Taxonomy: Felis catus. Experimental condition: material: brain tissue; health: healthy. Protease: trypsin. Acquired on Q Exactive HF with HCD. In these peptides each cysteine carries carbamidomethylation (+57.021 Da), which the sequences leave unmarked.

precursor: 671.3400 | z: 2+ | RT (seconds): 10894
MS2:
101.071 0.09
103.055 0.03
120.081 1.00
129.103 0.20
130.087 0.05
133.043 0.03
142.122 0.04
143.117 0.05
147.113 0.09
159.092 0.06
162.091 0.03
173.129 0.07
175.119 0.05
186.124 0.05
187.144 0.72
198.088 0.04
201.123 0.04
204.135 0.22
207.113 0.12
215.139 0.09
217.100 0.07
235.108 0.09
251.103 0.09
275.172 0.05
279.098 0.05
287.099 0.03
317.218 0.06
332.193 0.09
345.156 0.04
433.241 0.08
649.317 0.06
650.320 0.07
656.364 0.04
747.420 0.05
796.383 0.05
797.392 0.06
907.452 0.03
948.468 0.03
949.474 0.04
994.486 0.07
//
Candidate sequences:
#1 FSLSCSETLLGK	confident, 99%
Formula: C58H96N14O20S; Calculated monoisotopic mass: 1340.6646 Da; Intensity explained: 72%; Bond coverage: 7 of 11; Protein: Guanine deaminase (GDA, A0ABI7ZYE9); Residues: 214-225; Protein's organism: Felis catus; Precursor neutral mass: 1340.665 Da
Fragment matches: 120.081 is F immonium, 129.103 is y1-H2O, 130.087 is y1-NH3, 133.043 is C(cam) immonium, 147.113 is y1, 173.129 is int(SL-CO), 186.124 is y2-H2O, 187.144 is int(TL-CO), 201.123 is int(SL), 204.135 is y2, 207.113 is a2, 215.139 is int(TL), 217.100 is b2-H2O, 235.108 is b2, 317.218 is y3, 747.420 is y7, 907.452 is y8, 994.486 is y9